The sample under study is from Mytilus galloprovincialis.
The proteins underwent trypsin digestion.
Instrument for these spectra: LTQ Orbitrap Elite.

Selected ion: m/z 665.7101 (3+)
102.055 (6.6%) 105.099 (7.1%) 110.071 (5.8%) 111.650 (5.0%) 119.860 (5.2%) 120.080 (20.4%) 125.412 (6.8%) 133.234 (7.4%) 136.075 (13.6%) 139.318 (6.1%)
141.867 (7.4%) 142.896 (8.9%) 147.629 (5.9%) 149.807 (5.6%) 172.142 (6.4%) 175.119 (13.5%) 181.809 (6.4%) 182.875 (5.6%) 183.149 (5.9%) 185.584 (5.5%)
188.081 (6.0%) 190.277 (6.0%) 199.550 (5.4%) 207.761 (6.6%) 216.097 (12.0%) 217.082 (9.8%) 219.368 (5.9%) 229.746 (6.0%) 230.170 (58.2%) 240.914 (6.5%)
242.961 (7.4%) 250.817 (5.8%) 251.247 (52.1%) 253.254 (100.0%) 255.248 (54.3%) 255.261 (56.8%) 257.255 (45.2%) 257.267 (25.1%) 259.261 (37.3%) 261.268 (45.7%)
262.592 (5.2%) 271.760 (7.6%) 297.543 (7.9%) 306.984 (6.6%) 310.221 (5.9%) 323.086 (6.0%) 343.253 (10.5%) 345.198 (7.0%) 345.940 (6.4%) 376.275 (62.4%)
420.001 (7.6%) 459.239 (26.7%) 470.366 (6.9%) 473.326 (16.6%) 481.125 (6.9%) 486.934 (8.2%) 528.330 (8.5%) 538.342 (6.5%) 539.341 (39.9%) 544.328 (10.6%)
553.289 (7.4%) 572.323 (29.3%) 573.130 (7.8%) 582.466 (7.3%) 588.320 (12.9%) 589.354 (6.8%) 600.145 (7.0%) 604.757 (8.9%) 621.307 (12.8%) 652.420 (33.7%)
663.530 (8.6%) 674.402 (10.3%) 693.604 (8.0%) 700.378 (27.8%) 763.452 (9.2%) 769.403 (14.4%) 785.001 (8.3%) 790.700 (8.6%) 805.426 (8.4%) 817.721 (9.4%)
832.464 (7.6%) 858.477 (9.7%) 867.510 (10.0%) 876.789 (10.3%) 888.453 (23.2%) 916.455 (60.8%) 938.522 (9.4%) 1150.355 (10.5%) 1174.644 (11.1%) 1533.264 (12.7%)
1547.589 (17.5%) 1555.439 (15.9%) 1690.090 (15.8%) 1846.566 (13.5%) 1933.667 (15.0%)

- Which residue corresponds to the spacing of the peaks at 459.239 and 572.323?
  The separation is 113.084, consistent with leucine or isoleucine (L/I) at residue mass 113.084.

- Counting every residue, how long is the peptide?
  13 amino acid residues.

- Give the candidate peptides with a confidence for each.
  {"[TMT6plex]-DNLQSELVSQLYK[TMT6plex]": "99%"}

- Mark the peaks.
  376.275 (y1); 916.455 (b6); 230.170 (intact tag); 539.341 (y2); 652.420 (y3); 572.323 (b3); 700.378 (b4); 459.239 (b2); 769.403 (b5-H2O); 136.075 (Imm-Y); 544.328 (a3); 867.510 (y5); 763.452 (y4-NH3); 345.198 (b1); 102.055 (Imm-E)